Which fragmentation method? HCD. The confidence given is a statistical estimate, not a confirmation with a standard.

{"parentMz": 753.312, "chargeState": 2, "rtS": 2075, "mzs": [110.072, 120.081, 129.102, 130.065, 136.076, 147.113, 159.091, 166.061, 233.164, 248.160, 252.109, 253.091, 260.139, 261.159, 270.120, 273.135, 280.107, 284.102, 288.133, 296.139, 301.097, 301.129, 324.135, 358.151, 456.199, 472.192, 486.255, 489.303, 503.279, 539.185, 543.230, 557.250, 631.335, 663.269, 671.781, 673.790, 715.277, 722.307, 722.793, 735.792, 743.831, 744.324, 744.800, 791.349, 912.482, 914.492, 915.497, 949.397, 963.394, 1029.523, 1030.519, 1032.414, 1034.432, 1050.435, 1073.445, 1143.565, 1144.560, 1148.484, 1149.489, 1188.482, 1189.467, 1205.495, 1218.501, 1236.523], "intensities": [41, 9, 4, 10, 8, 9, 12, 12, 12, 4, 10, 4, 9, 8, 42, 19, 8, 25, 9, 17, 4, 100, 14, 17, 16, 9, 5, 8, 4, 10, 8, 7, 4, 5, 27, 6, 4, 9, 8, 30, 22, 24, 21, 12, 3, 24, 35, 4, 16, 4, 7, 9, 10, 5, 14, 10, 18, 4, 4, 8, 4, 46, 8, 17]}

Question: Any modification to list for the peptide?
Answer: No, none.

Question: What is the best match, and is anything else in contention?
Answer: YHGNAGDSFTWHN
Probability correct: 99%

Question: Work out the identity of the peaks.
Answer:
110.072 → immonium H
120.081 → immonium F
136.076 → immonium Y
159.091 → immonium W
252.109 → y2-H2O
253.091 → y2-NH3
260.139 → int(TW-CO)
270.120 → y2
273.135 → a2
288.133 → int(TW)
301.129 → b2
358.151 → b3
456.199 → y3
472.192 → b4
543.230 → b5
557.250 → y4
663.269 → y12-NH3++
671.781 → y12++
715.277 → b7
744.800 → parent-NH3++
791.349 → y6
963.394 → y8
1032.414 → b10-H2O
1034.432 → y9
1050.435 → b10
1148.484 → y10
1149.489 → y10 iso1
1188.482 → y11-NH3
1205.495 → y11
1218.501 → b11-H2O

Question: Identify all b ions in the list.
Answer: b2, b3, b4, b5, b7 and b10.

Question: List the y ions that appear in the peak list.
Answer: y2, y3, y4, y6, y8, y9, y10, y11 and y12.

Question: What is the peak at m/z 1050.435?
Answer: The peak at m/z 1050.435 is b10: the first 10 residues (YHGNAGDSFT), charge 1+.